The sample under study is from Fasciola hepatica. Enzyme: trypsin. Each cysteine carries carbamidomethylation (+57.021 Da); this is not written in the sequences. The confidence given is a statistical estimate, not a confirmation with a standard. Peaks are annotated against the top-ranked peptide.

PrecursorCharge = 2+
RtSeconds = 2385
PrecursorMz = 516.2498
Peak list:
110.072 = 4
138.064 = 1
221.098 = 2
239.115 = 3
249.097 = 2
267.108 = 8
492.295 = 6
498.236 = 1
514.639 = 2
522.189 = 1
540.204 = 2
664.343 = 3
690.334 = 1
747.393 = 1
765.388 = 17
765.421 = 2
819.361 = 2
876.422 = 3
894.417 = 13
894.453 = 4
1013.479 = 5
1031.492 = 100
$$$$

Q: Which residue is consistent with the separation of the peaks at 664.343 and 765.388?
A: Subtraction gives 101.045, which matches the residue mass of threonine (T) (101.048).

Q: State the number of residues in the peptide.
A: Number of residues: 9.

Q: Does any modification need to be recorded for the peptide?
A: No, nothing to report.

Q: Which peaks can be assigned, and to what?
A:
  492.295 y4
  664.343 y6
  765.388 y7
  894.417 y8
  267.108 b2
  540.204 b5
  876.422 y8-H2O
  249.097 b2-H2O
  522.189 b5-H2O
  239.115 a2
  1031.492 precursor
  110.072 immonium H

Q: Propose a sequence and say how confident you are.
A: HETGDFLGR - 99%

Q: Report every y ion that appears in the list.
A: y4, y6, y7 and y8.

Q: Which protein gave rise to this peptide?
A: Cathepsin B-like cysteine proteinase (D915_008045, A0A2H1C281), residues 276 to 284.

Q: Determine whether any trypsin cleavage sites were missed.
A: Missed cleavages: none.

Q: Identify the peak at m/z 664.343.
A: m/z 664.343 is labelled y6, which refers to the last 6 residues (GDFLGR), charge 1+.